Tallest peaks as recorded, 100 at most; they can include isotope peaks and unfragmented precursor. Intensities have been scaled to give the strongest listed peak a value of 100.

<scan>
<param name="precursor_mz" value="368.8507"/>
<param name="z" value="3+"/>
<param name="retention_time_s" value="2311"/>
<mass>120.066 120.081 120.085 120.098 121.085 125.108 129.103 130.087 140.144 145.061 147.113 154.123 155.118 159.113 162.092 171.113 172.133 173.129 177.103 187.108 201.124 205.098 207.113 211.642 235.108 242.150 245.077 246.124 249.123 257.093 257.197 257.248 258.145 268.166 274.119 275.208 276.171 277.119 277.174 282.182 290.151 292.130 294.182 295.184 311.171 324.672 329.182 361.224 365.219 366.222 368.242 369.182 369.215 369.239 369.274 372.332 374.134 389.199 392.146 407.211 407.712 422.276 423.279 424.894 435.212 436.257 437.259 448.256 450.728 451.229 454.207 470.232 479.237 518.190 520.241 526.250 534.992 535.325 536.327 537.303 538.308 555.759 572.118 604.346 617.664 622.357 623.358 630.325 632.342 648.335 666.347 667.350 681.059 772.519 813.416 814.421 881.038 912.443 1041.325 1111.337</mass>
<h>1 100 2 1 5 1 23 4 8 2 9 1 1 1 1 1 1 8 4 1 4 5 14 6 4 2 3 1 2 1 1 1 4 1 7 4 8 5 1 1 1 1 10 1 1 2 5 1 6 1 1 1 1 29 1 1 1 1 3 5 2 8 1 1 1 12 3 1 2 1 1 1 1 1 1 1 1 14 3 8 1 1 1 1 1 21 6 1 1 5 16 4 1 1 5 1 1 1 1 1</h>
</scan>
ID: FGSFEDFKK
Estimated probability: 99%
Modified residues: none
Elemental formula: C53H73N11O15
Mass error: +1.4 ppm
Bond coverage: 8 of 8
Protein match: Superoxide dismutase (THSYN_22720, A0A2K8UD25)
Organism: Candidatus Thiodictyon
Measured neutral mass: 1103.530 Da
Order not fixed by the main ion series: none
Annotated peaks: 120.081: immonium F | 121.085: immonium F+i | 129.103: y1-H2O | 130.087: y1-NH3 | 145.061: internal GS | 147.113: y1 | 177.103: a2 | 205.098: b2 | 207.113: internal SF-CO | 211.642: y3^2 | 235.108: internal SF | 245.077: internal ED | 249.123: internal FE-CO | 257.197: y2-H2O | 274.119: b3-H2O | 275.208: y2 | 276.171: internal FK | 277.119: internal FE | 277.174: internal FK+i | 292.130: b3 | 324.672: y5-H2O^2 | 374.134: internal FED-H2O | 392.146: internal FED | 407.211: y6^2 | 407.712: y6^2+i | 422.276: y3 | 423.279: y3+i | 450.728: y7^2 | 451.229: y7^2+i | 470.232: y8-H2O^2 | 479.237: y8^2 | 520.241: internal EDFK | 537.303: y4 | 538.308: y4+i | 648.335: y5-H2O | 666.347: y5 | 667.350: y5+i | 813.416: y6 | 814.421: y6+i

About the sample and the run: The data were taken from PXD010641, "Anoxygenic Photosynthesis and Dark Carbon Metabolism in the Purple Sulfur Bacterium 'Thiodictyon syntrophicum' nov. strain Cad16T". Sample source (organism): Candidatus Thiodictyon syntrophicum str. Cad16. Experimental condition: strain: Cad16T; genome: GCA_002813775.1; material: cells from in situ dialysis bag culture; medium: autotrophic Pfennig's medium II; setting: Lake Cadagno chemocline, in situ. Proteolysis: trypsin. The instrument in this experiment was Q Exactive; ions were fragmented by HCD.